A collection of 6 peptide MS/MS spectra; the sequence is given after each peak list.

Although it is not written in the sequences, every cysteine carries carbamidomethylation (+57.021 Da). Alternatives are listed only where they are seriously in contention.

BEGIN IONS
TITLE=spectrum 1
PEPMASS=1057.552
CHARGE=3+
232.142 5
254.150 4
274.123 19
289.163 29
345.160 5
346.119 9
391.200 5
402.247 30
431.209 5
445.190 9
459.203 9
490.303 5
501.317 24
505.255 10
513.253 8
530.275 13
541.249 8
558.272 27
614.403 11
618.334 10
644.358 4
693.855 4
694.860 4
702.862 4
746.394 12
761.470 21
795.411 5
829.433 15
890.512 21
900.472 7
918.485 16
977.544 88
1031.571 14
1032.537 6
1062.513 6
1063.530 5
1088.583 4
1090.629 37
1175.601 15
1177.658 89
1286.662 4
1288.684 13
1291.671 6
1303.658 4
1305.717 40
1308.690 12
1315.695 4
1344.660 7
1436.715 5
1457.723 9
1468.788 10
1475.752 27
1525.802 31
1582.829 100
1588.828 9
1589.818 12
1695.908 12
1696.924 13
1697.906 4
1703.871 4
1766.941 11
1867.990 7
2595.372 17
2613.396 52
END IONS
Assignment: LCANVPAQHAIQTALGGYQSISEFIVLGGR (0.99)
Modifications: only the fixed ones
Theoretical neutral mass: 3169.6343 Da
Matched intensity: 84%
Backbone bonds with an ion: 23 of 29
Taxon: Enterobacter cloacae
Identified fragments: {"232.142": "y2", "289.163": "y3", "402.247": "y4", "501.317": "y5", "614.403": "y6", "761.470": "y7", "890.512": "y8", "977.544": "y9", "1090.629": "y10", "1177.658": "y11", "1305.717": "y12", "1468.788": "y13", "1525.802": "y14", "1582.829": "y15", "1695.908": "y16", "1766.941": "y17", "1867.990": "y18", "2613.396": "y25", "274.123": "b2", "345.160": "b3", "459.203": "b4", "558.272": "b5", "1062.513": "b10", "1175.601": "b11", "1303.658": "b12", "702.862": "b13^2", "1475.752": "b14", "1588.828": "b15", "1288.684": "y12-NH3", "644.358": "y12-H2O^2", "2595.372": "y25-H2O", "541.249": "b5-NH3", "693.855": "b13-H2O^2", "1457.723": "b14-H2O", "431.209": "a4", "530.275": "a5", "346.119": "CAN internal", "391.200": "LGGY internal", "445.190": "CANV internal", "505.255": "PAQHA internal", "618.334": "PAQHAI internal", "1696.924": "y16 iso1"}

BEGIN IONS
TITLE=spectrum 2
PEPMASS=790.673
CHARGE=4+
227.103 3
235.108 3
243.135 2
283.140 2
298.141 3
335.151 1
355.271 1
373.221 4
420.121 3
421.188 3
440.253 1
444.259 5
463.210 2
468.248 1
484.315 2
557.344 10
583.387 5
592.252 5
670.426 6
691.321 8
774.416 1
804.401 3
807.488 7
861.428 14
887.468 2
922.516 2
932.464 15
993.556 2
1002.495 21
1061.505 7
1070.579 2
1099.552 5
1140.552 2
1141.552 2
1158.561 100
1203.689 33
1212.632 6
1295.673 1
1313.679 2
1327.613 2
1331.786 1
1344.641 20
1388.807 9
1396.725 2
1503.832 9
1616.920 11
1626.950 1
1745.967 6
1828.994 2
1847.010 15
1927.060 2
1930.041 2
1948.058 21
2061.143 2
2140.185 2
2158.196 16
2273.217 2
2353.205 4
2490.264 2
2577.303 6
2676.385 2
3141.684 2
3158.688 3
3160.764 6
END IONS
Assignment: KILEVSGCDPLTTELDGKPLADHLLAPTR (0.99)
Modifications: only the fixed ones
Theoretical neutral mass: 3158.6645 Da
Matched intensity: 50%
Backbone bonds with an ion: 21 of 28
Taxon: Enterobacter cloacae
Identified fragments: {"373.221": "y3", "444.259": "y4", "557.344": "y5", "807.488": "y7", "922.516": "y8", "993.556": "y9", "1203.689": "y11", "1331.786": "y12", "1388.807": "y13", "1503.832": "y14", "1616.920": "y15", "1745.967": "y16", "1847.010": "y17", "1948.058": "y18", "2061.143": "y19", "2158.196": "y20", "2273.217": "y21", "2577.303": "y24", "2676.385": "y25", "355.271": "b3", "484.315": "b4", "583.387": "b5", "887.468": "b8", "1002.495": "b9", "1099.552": "b10", "1212.632": "b11", "1313.679": "b12", "2353.205": "b22", "2490.264": "b23", "1828.994": "y17-H2O", "1930.041": "y18-H2O", "2140.185": "y20-H2O", "1295.673": "b12-H2O", "1396.725": "b13-H2O", "243.135": "LE internal", "420.121": "SGCD internal"}

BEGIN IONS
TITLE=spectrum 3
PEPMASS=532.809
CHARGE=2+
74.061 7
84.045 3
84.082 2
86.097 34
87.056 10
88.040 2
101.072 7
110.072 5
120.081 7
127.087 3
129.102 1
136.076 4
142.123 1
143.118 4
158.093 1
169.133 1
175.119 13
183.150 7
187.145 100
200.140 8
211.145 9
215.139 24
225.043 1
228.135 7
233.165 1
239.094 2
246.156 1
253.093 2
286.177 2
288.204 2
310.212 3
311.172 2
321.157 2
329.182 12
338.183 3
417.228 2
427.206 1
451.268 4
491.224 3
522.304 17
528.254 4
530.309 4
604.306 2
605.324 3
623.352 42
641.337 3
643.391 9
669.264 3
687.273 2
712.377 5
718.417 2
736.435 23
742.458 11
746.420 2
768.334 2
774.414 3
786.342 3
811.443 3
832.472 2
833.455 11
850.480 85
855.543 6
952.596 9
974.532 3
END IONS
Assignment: TLNLTALYR (0.99)
Modifications: none
Theoretical neutral mass: 1063.6026 Da
Matched intensity: 74%
Backbone bonds with an ion: 7 of 8
Identified fragments: {"175.119": "y1", "338.183": "y2", "451.268": "y3", "522.304": "y4", "623.352": "y5", "736.435": "y6", "850.480": "y7", "215.139": "b2", "329.182": "b3", "158.093": "y1-NH3", "321.157": "y2-NH3", "832.472": "y7-H2O", "833.455": "y7-NH3", "417.228": "y7-NH3^2", "311.172": "b3-H2O", "74.061": "a1", "187.145": "a2", "200.140": "LN-CO internal", "228.135": "LN internal", "286.177": "LTA internal", "86.097": "imm(L/I)", "87.056": "imm(N)", "136.076": "imm(Y)"}

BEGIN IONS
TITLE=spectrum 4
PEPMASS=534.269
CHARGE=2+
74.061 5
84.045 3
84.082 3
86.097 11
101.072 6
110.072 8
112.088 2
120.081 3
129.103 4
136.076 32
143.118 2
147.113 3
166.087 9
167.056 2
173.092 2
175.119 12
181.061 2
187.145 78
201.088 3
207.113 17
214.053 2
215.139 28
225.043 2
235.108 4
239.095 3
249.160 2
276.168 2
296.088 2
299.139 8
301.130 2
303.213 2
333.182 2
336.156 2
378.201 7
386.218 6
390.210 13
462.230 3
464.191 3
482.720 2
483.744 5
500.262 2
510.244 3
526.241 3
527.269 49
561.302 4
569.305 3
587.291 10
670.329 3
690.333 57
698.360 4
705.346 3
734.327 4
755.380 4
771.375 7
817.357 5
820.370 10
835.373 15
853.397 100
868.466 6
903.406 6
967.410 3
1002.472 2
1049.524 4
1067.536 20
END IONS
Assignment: TLYYHNTR (0.99)
Modifications: none
Theoretical neutral mass: 1066.5196 Da
Matched intensity: 66%
Backbone bonds with an ion: 7 of 7
Identified fragments: {"175.119": "y1", "276.168": "y2", "390.210": "y3", "527.269": "y4", "690.333": "y5", "853.397": "y6", "483.744": "y7^2", "215.139": "b2", "378.201": "b3", "510.244": "y4-NH3", "74.061": "a1", "187.145": "a2", "301.130": "YH internal", "464.191": "YYH internal", "86.097": "imm(L/I)", "110.072": "imm(H)", "112.088": "imm(R-NH3)", "136.076": "imm(Y)"}

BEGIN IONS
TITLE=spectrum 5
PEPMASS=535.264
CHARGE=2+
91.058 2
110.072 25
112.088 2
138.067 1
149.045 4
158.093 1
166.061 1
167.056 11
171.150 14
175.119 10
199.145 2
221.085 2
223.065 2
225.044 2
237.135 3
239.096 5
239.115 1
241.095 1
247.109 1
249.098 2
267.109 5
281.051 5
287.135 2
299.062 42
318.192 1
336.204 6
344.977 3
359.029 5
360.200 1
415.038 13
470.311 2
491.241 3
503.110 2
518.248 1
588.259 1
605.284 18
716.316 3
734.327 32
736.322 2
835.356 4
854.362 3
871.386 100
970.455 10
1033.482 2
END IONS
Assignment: VVHENMNAR (0.99)
Modifications: none
Theoretical neutral mass: 1068.5135 Da
Matched intensity: 68%
Backbone bonds with an ion: 7 of 8
Taxon: Enterobacter cloacae
Identified fragments: {"175.119": "y1", "360.200": "y3", "491.241": "y4", "605.284": "y5", "734.327": "y6", "871.386": "y7", "970.455": "y8", "199.145": "b2", "336.204": "b3", "158.093": "y1-NH3", "588.259": "y5-NH3", "716.316": "y6-H2O", "854.362": "y7-NH3", "318.192": "b3-H2O", "171.150": "a2", "237.135": "VH internal", "239.115": "HE-CO internal", "249.098": "HE-H2O internal", "267.109": "HE internal", "110.072": "imm(H)", "112.088": "imm(R-NH3)"}

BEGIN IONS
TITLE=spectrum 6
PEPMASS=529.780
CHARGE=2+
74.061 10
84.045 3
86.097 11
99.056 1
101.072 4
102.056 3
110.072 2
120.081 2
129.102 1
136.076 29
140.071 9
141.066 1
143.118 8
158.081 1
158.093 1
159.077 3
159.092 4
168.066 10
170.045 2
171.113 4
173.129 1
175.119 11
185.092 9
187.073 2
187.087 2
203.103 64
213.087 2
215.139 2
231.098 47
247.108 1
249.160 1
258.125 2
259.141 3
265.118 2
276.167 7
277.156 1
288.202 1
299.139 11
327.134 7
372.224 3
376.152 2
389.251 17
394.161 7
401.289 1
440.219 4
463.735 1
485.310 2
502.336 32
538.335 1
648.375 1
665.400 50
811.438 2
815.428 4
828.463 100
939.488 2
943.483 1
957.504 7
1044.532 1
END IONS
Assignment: TEYYLLTR (0.99)
Modifications: none
Theoretical neutral mass: 1057.5444 Da
Matched intensity: 84%
Backbone bonds with an ion: 7 of 7
Identified fragments: {"175.119": "y1", "276.167": "y2", "389.251": "y3", "502.336": "y4", "665.400": "y5", "828.463": "y6", "957.504": "y7", "231.098": "b2", "394.161": "b3", "158.093": "y1-NH3", "259.141": "y2-NH3", "372.224": "y3-NH3", "485.310": "y4-NH3", "648.375": "y5-NH3", "811.438": "y6-NH3", "939.488": "y7-H2O", "213.087": "b2-H2O", "376.152": "b3-H2O", "74.061": "a1", "203.103": "a2", "215.139": "LT internal", "249.160": "YL-CO internal", "277.156": "YL internal", "299.139": "YY-CO internal", "327.134": "YY internal", "440.219": "YYL internal", "84.045": "imm(E-H2O)", "86.097": "imm(L/I)", "102.056": "imm(E)", "136.076": "imm(Y)"}

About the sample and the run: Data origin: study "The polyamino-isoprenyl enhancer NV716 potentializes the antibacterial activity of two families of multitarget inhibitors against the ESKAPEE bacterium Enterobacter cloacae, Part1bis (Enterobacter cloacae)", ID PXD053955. The sample was taken from Enterobacter cloacae. The peptides come from proteins digested with trypsin. Source instrument: Q Exactive Plus. These are deconvoluted peaks, so an ion of higher charge, the precursor included, can appear at its 1+ m/z.